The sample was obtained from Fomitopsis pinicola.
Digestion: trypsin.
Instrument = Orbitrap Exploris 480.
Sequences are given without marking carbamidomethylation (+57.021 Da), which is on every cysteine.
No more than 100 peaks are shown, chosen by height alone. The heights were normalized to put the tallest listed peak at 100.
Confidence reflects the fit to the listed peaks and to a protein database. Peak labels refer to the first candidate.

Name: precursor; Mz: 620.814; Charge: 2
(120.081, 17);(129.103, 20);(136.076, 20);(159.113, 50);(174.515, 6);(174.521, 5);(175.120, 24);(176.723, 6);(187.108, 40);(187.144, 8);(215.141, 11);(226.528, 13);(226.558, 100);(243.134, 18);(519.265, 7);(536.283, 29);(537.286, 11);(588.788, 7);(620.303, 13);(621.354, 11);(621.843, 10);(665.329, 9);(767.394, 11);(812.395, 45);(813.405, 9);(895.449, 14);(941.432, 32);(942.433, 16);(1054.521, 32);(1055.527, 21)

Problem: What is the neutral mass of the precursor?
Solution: Neutral mass = 2 × (m/z − 1.00728) = 1239.613 Da.

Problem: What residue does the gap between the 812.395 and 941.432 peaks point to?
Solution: gap=129.037; residue=glutamate (E); residue mass=129.043

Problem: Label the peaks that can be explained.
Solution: 175.120 = y1, 536.283 = y4, 665.329 = y5, 812.395 = y6, 941.432 = y7, 1054.521 = y8, 187.108 = b2, 159.113 = a2, 215.141 = internal LE-CO, 243.134 = internal LE, 120.081 = imm. F, 136.076 = imm. Y, 537.286 = y4 isotope, 813.405 = y6 isotope, 942.433 = y7 isotope, 1055.527 = y8 isotope

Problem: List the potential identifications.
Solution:
#1 SVLEFEPYTR: 0.99

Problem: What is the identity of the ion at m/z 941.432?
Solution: m/z 941.432 = y7; the last 7 residues (EFEPYTR), charge 1+.

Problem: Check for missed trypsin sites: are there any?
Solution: The peptide contains none.

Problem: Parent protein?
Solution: Cytochrome P450 (DAEQUDRAFT_671483, A0A165PL26, Daedalea quercina), residues 144 to 153; the same sequence is also encoded elsewhere (other genes: 3).